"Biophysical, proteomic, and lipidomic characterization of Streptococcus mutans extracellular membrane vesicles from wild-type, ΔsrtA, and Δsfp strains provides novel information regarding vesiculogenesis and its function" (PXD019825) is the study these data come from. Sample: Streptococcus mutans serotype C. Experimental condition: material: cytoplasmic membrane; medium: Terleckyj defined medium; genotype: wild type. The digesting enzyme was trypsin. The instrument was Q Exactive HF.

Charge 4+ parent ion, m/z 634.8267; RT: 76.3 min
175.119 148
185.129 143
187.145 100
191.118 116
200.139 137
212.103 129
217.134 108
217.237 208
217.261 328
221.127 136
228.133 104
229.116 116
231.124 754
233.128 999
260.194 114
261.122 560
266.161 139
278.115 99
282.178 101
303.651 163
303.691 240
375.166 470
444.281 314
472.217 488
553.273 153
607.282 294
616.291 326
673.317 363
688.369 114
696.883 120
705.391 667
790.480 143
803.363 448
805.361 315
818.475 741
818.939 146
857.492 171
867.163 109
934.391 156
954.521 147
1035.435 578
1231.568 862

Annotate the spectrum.
175.119 is y1, 553.273 is y4, 805.361 is y6, 934.391 is y7, 1035.435 is y8, 1231.568 is y10, 616.291 is y10++, 673.317 is y11++, 803.363 is y13++, 705.391 is b6, 818.475 is b7, 607.282 is y10-H2O++, 688.369 is b6-NH3, 790.480 is a7, 200.139 is int. NL-CO, 212.103 is int. NP, 228.133 is int. NL, 233.128 is int. PY-CO, 261.122 is int. PY, 278.115 is int. YN, 375.166 is int. PYN, 472.217 is int. PYNP

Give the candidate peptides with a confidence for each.
KLSYVNLIPYNPVTEHDQYSR (almost certain, 99%)

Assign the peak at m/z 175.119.
Ion y1 is the peak at m/z 175.119: the last residue (R), charge 1+.